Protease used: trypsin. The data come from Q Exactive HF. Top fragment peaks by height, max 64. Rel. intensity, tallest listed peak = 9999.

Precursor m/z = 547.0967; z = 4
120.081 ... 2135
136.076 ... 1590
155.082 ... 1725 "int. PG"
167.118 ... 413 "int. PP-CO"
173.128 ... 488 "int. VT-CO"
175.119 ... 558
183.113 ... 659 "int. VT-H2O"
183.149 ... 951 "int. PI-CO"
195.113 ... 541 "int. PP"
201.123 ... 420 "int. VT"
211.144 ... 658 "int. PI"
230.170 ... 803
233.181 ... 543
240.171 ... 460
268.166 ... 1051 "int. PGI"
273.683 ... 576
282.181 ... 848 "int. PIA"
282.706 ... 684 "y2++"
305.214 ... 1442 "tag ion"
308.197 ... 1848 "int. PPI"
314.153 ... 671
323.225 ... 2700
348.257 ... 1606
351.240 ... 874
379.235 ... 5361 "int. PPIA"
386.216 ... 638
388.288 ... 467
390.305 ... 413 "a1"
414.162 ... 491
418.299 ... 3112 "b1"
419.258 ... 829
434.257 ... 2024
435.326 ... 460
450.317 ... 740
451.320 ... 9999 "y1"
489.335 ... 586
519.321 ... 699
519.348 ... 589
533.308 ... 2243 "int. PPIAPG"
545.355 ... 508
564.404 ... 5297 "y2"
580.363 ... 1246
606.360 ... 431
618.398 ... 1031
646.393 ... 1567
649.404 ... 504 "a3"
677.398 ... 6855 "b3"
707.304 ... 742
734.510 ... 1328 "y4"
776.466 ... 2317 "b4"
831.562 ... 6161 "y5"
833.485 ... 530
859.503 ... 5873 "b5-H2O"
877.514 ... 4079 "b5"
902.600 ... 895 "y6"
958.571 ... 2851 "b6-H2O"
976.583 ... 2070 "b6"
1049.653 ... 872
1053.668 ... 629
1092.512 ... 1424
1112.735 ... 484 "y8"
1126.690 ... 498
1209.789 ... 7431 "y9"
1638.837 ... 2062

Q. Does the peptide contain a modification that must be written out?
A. Yes, list a TMTpro tag on the N-terminus and a TMTpro tag on K15.

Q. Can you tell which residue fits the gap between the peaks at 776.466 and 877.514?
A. The gap is 101.048, which matches threonine (T), residue mass 101.048.

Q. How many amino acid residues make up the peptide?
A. 15 amino acid residues.

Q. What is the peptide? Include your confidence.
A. [TMTpro]-LQMVTVPPIAPGILK[TMTpro]
Estimated confidence: 99%
Other contenders: none

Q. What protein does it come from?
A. DOP1 leucine zipper like protein B (Dop1b, A0ABK0LFK5), residues 847 to 861; it is shared, with other genes numbering 1.

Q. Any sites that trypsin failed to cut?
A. Missed sites: 0.